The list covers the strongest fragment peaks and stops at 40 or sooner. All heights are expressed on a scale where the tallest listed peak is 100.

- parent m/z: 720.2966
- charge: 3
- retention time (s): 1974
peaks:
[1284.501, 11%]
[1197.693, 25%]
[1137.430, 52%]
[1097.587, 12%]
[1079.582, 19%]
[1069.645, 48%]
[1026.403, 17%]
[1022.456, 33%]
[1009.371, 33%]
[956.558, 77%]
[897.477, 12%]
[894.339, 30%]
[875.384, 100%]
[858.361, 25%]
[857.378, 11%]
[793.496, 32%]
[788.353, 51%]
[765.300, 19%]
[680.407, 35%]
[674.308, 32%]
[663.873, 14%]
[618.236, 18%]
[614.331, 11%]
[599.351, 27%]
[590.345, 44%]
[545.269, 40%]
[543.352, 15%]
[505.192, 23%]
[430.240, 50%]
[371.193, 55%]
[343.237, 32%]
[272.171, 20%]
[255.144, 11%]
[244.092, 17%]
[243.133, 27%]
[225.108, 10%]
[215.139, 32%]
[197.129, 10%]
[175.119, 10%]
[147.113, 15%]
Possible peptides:
#1 FSDHMFEDQFSNEDSAPR (prob. 99%)
Mods: none; Chemical formula: C92H127N25O34S; Monoisotopic mass: 2157.8698 Da; Share of listed intensity explained: 51%; Neutral mass: 2157.868 Da
Peak identities:
y8	875.384
b9	1137.430
y7	788.353
y4	430.240
y5	545.269
y9	1022.456
b8	1009.371
y6	674.308
b7	894.339
y8-NH3	858.361
b8++	505.192
y2	272.171
b6	765.300
b5	618.236
internal DQ	244.092
y2-NH3	255.144
b10	1284.501
y8-H2O	857.378
y1	175.119

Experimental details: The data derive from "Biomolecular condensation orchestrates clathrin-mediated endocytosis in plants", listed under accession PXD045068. The sample is from Arabidopsis thaliana. Recorded for this sample: strain: PSB-D; material: cell suspension culture. Protease for the digest: trypsin. Instrument of acquisition: Q Exactive.